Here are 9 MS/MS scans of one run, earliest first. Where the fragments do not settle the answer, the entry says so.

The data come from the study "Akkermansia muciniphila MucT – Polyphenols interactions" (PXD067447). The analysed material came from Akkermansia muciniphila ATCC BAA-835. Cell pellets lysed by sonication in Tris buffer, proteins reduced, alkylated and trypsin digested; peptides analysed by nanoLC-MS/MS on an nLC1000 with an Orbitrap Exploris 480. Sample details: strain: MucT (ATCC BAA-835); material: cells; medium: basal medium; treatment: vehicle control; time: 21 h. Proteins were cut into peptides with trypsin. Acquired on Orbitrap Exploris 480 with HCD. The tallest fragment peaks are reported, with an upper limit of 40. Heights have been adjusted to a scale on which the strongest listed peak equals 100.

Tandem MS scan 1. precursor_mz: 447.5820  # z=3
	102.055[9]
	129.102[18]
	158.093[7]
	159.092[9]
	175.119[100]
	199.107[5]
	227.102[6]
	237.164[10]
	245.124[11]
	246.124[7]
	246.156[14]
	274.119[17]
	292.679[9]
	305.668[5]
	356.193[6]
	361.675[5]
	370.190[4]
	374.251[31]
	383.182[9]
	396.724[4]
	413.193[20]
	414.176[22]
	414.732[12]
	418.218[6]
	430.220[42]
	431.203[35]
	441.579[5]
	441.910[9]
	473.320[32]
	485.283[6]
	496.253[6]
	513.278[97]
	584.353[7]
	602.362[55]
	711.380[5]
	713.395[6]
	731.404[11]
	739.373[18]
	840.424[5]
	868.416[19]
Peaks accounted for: 102.055 [imm. E], 129.102 [y(1)-H2O], 237.164 [y(4)^2], 356.193 [b(3)], 374.251 [y(3)], 441.579 [precursor-H2O^3], 441.910 [precursor-NH3^3], 473.320 [y(4)], 840.424 [a(8)], 868.416 [b(8)]
Best candidate: LQNPTNEAVARK (prob. 0.75); or LQNPTNAEVARK (prob. 0.10)

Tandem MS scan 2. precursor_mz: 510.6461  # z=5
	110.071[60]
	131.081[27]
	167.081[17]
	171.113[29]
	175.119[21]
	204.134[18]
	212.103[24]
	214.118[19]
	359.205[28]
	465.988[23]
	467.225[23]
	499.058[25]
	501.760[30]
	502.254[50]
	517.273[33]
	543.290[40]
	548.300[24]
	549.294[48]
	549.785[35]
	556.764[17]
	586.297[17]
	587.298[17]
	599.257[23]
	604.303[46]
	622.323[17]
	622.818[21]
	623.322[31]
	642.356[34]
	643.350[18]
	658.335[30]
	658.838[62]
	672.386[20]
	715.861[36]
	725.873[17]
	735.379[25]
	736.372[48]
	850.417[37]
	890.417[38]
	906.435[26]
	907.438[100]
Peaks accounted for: 110.071 [imm. H], 131.081 [a(2)], 175.119 [y(1)], 543.290 [b(5)], 556.764 [y(10)^2], 586.297 [y(4)], 622.323 [b(11)^2], 642.356 [b(6)]
Best candidate: GTRIDVLTEEEGHSGSSHAHHHR (prob. 0.90)
PTMs: none | Chemical formula: C104H161N39O37 | Mass error: +1.0 ppm | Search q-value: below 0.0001

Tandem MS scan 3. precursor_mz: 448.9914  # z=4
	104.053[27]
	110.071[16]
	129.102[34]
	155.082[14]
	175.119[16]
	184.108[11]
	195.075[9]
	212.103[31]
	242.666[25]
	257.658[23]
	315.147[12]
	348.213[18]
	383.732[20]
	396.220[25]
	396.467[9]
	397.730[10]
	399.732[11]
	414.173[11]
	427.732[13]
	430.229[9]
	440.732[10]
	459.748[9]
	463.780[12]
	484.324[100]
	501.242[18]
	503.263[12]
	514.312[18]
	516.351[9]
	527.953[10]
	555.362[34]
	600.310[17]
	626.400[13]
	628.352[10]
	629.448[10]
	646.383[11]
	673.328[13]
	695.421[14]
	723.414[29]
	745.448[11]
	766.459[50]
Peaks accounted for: 110.071 [imm. H], 175.119 [y(1)], 184.108 [a(2)], 195.075 [b(2)-NH3], 212.103 [b(2)], 257.658 [y(4)^2], 396.220 [y(13)^4], 396.467 [y(13)^4 M+1], 399.732 [y(7)^2], 463.780 [y(8)^2], 514.312 [y(4)], 527.953 [y(13)^3], 628.352 [y(5)]
Best candidate: NPHFEELKAVNPNKR (prob. 0.90)
PTMs: none | Chemical formula: C79H125N25O23 | Mass error: -0.8 ppm | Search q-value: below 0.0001

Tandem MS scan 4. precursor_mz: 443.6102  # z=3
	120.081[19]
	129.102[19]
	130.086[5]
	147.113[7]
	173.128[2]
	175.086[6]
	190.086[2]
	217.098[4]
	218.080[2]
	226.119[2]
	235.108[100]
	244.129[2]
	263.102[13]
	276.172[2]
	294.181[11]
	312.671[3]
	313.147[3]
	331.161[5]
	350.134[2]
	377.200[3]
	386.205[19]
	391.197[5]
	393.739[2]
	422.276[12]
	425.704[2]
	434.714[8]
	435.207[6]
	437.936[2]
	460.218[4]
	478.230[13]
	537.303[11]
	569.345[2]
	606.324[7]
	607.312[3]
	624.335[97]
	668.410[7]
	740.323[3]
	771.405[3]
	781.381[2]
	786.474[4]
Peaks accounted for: 129.102 [y(1)-H2O], 130.086 [y(1)-NH3], 147.113 [y(1)], 393.739 [y(7)^2], 437.936 [precursor-NH3^3], 786.474 [y(7)]
Best candidate: KSITLPDKVTVK (prob. 0.60)
Probably co-isolated: DFSDKFK (2+), giving 263.102 [b(2)], 294.181 [y(2)], 350.134 [b(3)], 422.276 [y(3)], 537.303 [y(4)], 624.335 [y(5)], 740.323 [b(6)], 771.405 [y(6)]

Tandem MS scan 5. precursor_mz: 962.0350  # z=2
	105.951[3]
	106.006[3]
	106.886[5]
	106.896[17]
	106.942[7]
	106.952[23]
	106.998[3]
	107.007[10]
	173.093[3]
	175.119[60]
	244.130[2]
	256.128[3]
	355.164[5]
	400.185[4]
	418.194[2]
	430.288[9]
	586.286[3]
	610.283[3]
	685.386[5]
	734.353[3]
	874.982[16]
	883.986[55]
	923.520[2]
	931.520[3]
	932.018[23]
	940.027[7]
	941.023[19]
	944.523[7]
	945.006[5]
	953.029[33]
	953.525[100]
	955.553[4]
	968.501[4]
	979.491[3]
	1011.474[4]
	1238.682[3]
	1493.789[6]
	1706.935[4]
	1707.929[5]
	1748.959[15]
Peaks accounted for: 175.119 [y(1)], 430.288 [y(3)], 685.386 [b(7)], 874.982 [b(17)^2], 953.029 [precursor-H2O^2], 953.525 [precursor-NH3^2], 955.553 [y(8)], 968.501 [b(10)], 1238.682 [y(11)], 1493.789 [b(15)], 1748.959 [b(17)]
Best candidate: AAMVGVRPGETVPVEVRR (prob. 0.60)

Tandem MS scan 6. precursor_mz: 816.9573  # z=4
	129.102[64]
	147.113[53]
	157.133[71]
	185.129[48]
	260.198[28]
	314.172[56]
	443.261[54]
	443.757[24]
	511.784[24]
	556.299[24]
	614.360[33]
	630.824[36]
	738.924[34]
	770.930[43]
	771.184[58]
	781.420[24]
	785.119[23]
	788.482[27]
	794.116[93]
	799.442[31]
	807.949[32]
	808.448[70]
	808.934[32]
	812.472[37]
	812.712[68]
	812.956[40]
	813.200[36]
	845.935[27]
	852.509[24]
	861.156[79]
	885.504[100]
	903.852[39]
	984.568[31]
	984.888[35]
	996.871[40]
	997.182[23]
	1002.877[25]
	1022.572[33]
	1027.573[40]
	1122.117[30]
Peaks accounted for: 129.102 [y(1)-H2O], 147.113 [y(1)], 157.133 [a(2)], 185.129 [b(2)], 260.198 [y(2)], 314.172 [b(3)], 443.261 [y(8)^2], 511.784 [y(9)^2], 556.299 [b(5)], 614.360 [y(16)^3], 770.930 [y(27)^4], 771.184 [y(27)^4 M+1], 781.420 [b(14)^2], 794.116 [b(21)^3], 812.472 [precursor-H2O^4], 812.712 [precursor-NH3^4], 812.956 [precursor-NH3^4 M+1], 813.200 [precursor-NH3^4 M+2], 845.935 [b(15)^2], 852.509 [y(15)^2], 861.156 [y(23)^3], 885.504 [y(8)], 903.852 [y(24)^3], 984.568 [y(26)^3], 1022.572 [y(9)], 1027.573 [y(27)^3]
Best candidate: AIELEKPIKSEGEHEVIIKVHPQVEATLK (prob. 0.90)
PTMs: none | Chemical formula: C147H246N38O45 | Mass error: -3.9 ppm | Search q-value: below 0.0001

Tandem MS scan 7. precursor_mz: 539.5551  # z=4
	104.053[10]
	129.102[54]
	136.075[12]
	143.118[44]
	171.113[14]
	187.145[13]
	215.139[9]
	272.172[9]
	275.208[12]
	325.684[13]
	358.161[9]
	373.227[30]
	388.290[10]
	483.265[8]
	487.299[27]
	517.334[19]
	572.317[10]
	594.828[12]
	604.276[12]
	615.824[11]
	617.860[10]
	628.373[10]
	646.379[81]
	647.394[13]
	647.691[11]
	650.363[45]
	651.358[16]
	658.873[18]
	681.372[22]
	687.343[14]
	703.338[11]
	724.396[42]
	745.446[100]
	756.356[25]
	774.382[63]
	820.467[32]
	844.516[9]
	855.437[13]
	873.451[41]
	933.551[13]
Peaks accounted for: 104.053 [imm. M], 136.075 [imm. Y], 187.145 [a(2)], 215.139 [b(2)], 272.172 [y(2)], 325.684 [y(5)^2], 487.299 [y(4)], 617.860 [y(11)^2], 647.691 [y(17)^3], 650.363 [y(5)], 681.372 [y(18)^3], 820.467 [y(7)], 933.551 [y(8)]
Best candidate: ITGMKDFKTSLLGIYSKPR (prob. 0.90)
PTMs: none | Chemical formula: C98H163N25O27S | Mass error: +1.9 ppm | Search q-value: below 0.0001
Probably co-isolated: GIMKAADSVVEELKK (3+), giving 171.113 [b(2)], 275.208 [y(2)], 388.290 [y(3)], 517.334 [y(4)], 646.379 [y(5)], 745.446 [y(6)], 774.382 [b(8)], 844.516 [y(7)], 873.451 [b(9)]

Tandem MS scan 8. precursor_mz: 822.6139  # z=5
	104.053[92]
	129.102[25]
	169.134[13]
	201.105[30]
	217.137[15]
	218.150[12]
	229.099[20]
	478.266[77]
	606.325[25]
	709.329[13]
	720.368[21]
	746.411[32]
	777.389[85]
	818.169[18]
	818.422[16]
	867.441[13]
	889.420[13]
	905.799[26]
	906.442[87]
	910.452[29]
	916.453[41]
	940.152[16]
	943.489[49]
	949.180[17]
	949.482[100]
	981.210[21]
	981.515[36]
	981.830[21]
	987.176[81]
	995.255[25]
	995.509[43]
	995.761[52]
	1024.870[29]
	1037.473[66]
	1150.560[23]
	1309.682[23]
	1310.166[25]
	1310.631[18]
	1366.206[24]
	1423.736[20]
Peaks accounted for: 104.053 [imm. M], 129.102 [y(1)-H2O], 201.105 [a(2)], 218.150 [y(2)], 229.099 [b(2)], 478.266 [y(4)], 606.325 [y(6)], 720.368 [y(7)], 777.389 [y(8)], 906.442 [y(9)], 916.453 [b(23)^3], 949.482 [b(24)^3], 987.176 [b(25)^3], 1024.870 [b(26)^3], 1037.473 [y(10)], 1150.560 [y(11)]
Best candidate: MPPEQLKFHEELMRRYGVSSFPSVLLMEGNGAPYAK (prob. 0.90)
PTMs: none | Chemical formula: C185H286N48O52S3 | Mass error: -1.0 ppm | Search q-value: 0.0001

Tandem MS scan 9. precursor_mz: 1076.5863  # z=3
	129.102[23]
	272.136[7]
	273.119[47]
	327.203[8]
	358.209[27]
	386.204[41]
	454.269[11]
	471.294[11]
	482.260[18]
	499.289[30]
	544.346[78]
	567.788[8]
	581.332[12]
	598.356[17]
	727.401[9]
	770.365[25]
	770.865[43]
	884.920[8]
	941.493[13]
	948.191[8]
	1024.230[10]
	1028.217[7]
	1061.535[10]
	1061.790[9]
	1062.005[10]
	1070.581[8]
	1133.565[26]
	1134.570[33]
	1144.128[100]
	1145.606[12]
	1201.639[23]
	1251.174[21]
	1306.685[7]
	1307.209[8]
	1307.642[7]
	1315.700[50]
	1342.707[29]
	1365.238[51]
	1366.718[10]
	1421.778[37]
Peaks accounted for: 129.102 [y(1)-H2O], 273.119 [b(3)], 327.203 [internal PTK], 358.209 [a(4)], 386.204 [b(4)], 471.294 [a(5)], 482.260 [b(5)-NH3], 499.289 [b(5)], 544.346 [y(5)], 581.332 [b(6)-NH3], 598.356 [b(6)], 727.401 [b(7)], 941.493 [b(9)], 1070.581 [precursor-H2O^3], 1144.128 [y(20)^2], 1201.639 [y(21)^2], 1251.174 [y(22)^2], 1306.685 [y(23)-H2O^2], 1315.700 [y(23)^2], 1342.707 [b(24)^2], 1365.238 [y(24)^2], 1421.778 [y(25)^2]
Best candidate: TGNILVEVDPKYFRPAEVEQLLGDPTKAK (prob. 0.90)
PTMs: none | Chemical formula: C146H235N37O45 | Mass error: +4.1 ppm | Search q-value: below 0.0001